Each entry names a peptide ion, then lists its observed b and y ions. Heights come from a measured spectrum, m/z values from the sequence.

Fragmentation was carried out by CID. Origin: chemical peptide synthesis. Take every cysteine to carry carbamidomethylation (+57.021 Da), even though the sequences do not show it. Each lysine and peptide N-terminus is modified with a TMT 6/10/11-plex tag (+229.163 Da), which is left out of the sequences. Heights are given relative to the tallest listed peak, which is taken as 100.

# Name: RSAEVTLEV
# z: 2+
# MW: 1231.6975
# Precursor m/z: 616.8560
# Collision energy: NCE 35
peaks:
moz = 337.195 relInt = 6 annotation = b4++
moz = 386.271 relInt = 4 annotation = b1+
moz = 437.253 relInt = 16 annotation = b6++
moz = 493.795 relInt = 26 annotation = b7++
moz = 544.340 relInt = 11 annotation = b3+
moz = 558.317 relInt = 100 annotation = b8++
moz = 560.329 relInt = 1 annotation = y5+
moz = 673.383 relInt = 5 annotation = b4+
moz = 772.451 relInt = 6 annotation = b5+
moz = 873.499 relInt = 7 annotation = b6+
moz = 986.583 relInt = 10 annotation = b7+
moz = 1115.626 relInt = 2 annotation = b8+

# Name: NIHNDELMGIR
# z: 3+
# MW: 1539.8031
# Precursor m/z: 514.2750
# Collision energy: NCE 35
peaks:
moz = 175.119 relInt = 5 annotation = y1+
moz = 288.203 relInt = 1 annotation = y2+
moz = 297.682 relInt = 34 annotation = b3++
moz = 344.213 relInt = 8 annotation = b1+
moz = 345.224 relInt = 22 annotation = y3+
moz = 354.703 relInt = 42 annotation = b4++
moz = 412.217 relInt = 53 annotation = b5++
moz = 457.297 relInt = 42 annotation = b2+
moz = 474.234 relInt = 2 annotation = y8++
moz = 476.265 relInt = 100 annotation = y4+
moz = 533.280 relInt = 33 annotation = b7++
moz = 542.764 relInt = 8 annotation = y9++
moz = 589.349 relInt = 36 annotation = y5+
moz = 594.356 relInt = 23 annotation = b3+
moz = 598.800 relInt = 5 annotation = b8++
moz = 627.311 relInt = 14 annotation = b9++
moz = 683.853 relInt = 2 annotation = b10++
moz = 708.399 relInt = 1 annotation = b4+
moz = 718.392 relInt = 26 annotation = y6+
moz = 833.419 relInt = 23 annotation = y7+
moz = 947.461 relInt = 20 annotation = y8+

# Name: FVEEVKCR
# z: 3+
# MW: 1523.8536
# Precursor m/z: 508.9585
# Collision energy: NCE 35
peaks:
moz = 175.119 relInt = 11 annotation = y1+
moz = 335.150 relInt = 5 annotation = y2+
moz = 346.707 relInt = 4 annotation = y3++
moz = 377.239 relInt = 17 annotation = b1+
moz = 396.242 relInt = 100 annotation = y4++
moz = 460.763 relInt = 86 annotation = y5++
moz = 476.307 relInt = 20 annotation = b2+
moz = 525.284 relInt = 9 annotation = y6++
moz = 574.818 relInt = 19 annotation = y7++
moz = 595.863 relInt = 71 annotation = b6++
moz = 605.350 relInt = 60 annotation = b3+
moz = 675.878 relInt = 77 annotation = b7++
moz = 692.407 relInt = 2 annotation = y3+
moz = 734.392 relInt = 54 annotation = b4+
moz = 791.476 relInt = 1 annotation = y4+
moz = 833.461 relInt = 4 annotation = b5+
moz = 920.518 relInt = 1 annotation = y5+
moz = 1049.561 relInt = 1 annotation = y6+

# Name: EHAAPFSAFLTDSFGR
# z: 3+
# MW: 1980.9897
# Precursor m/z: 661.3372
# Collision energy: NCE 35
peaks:
moz = 232.140 relInt = 5 annotation = y2+
moz = 233.624 relInt = 1 annotation = y4++
moz = 248.639 relInt = 5 annotation = b2++
moz = 284.158 relInt = 6 annotation = b3++
moz = 319.677 relInt = 12 annotation = b4++
moz = 359.213 relInt = 2 annotation = b1+
moz = 368.203 relInt = 6 annotation = b5++
moz = 379.209 relInt = 10 annotation = y3+
moz = 398.203 relInt = 2 annotation = y7++
moz = 441.737 relInt = 17 annotation = b6++
moz = 466.241 relInt = 25 annotation = y4+
moz = 471.738 relInt = 6 annotation = y8++
moz = 485.253 relInt = 22 annotation = b7++
moz = 496.272 relInt = 9 annotation = b2+
moz = 507.256 relInt = 8 annotation = y9++
moz = 520.772 relInt = 72 annotation = b8++
moz = 550.772 relInt = 6 annotation = y10++
moz = 567.309 relInt = 10 annotation = b3+
moz = 581.268 relInt = 59 annotation = y5+
moz = 594.306 relInt = 100 annotation = b9++
moz = 624.306 relInt = 5 annotation = y11++
moz = 638.346 relInt = 93 annotation = b4+
moz = 650.848 relInt = 45 annotation = b10++
moz = 672.833 relInt = 34 annotation = y12++
moz = 682.315 relInt = 90 annotation = y6+
moz = 701.372 relInt = 47 annotation = b11++
moz = 708.351 relInt = 8 annotation = y13++
moz = 735.399 relInt = 2 annotation = b5+
moz = 743.870 relInt = 2 annotation = y14++
moz = 758.885 relInt = 17 annotation = b12++
moz = 795.400 relInt = 56 annotation = y7+
moz = 802.401 relInt = 19 annotation = b13++
moz = 812.399 relInt = 2 annotation = y15++
moz = 875.936 relInt = 14 annotation = b14++
moz = 882.467 relInt = 7 annotation = b6+
moz = 904.446 relInt = 12 annotation = b15++
moz = 942.468 relInt = 44 annotation = y8+
moz = 969.499 relInt = 1 annotation = b7+
moz = 1013.505 relInt = 11 annotation = y9+
moz = 1040.536 relInt = 5 annotation = b8+
moz = 1100.537 relInt = 11 annotation = y10+
moz = 1187.605 relInt = 1 annotation = b9+
moz = 1247.605 relInt = 1 annotation = y11+
moz = 1344.658 relInt = 3 annotation = y12+

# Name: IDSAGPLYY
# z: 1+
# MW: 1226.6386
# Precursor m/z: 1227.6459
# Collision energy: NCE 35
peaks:
moz = 343.254 relInt = 1 annotation = b1+
moz = 458.281 relInt = 32 annotation = b2+
moz = 545.313 relInt = 14 annotation = b3+
moz = 555.281 relInt = 1 annotation = y4+
moz = 612.303 relInt = 1 annotation = y5+
moz = 616.350 relInt = 26 annotation = b4+
moz = 673.372 relInt = 30 annotation = b5+
moz = 770.425 relInt = 8 annotation = b6+
moz = 883.509 relInt = 52 annotation = b7+
moz = 885.399 relInt = 1 annotation = y8+
moz = 1046.572 relInt = 100 annotation = b8+